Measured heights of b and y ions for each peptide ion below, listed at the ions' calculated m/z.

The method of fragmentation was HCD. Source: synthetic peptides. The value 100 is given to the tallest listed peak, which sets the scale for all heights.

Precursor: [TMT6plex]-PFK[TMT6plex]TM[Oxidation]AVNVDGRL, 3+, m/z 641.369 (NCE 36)
132.102 | 2 [y1];
288.203 | 1 [y2];
345.224 | 100 [y3];
416.278 | 9 [b3(2+)];
460.251 | 3 [y4];
466.802 | 8 [b4(2+)];
474.291 | 4 [b2];
540.320 | 4 [b5(2+)];
559.320 | 3 [y5];
575.838 | 7 [b6(2+)];
625.373 | 5 [b7(2+)];
673.363 | 6 [y6];
682.394 | 5 [b8(2+)];
772.431 | 5 [y7];
789.442 | 10 [b10(2+)];
817.952 | 2 [b11(2+)];
843.468 | 8 [y8]

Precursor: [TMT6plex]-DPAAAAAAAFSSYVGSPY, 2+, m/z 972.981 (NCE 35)
279.134 | 100 [y2];
345.197 | 14 [b1];
366.166 | 6 [y3];
513.287 | 5 [b3];
584.324 | 12 [b4];
655.361 | 16 [b5];
726.398 | 20 [b6];
797.435 | 26 [b7];
868.473 | 32 [b8];
939.510 | 39 [b9];
1086.578 | 12 [b10];
1173.610 | 5 [b11];
1260.642 | 3 [b12];
1423.706 | 4 [b13];
1522.774 | 4 [b14];
1579.795 | 2 [b15];
1666.827 | 3 [b16]

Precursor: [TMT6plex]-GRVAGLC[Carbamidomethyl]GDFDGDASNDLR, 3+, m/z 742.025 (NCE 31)
175.119 | 11 [y1];
288.203 | 89 [y2];
558.295 | 61 [b9(2+)];
631.829 | 6 [b10(2+)];
675.342 | 28 [y6];
689.343 | 61 [b11(2+)];
775.367 | 56 [b13(2+)];
810.885 | 6 [b14(2+)];
847.390 | 28 [y8];
962.417 | 11 [y9];
968.936 | 100 [b17(2+)];
969.442 | 83 [y18(2+)];
1109.486 | 17 [y10]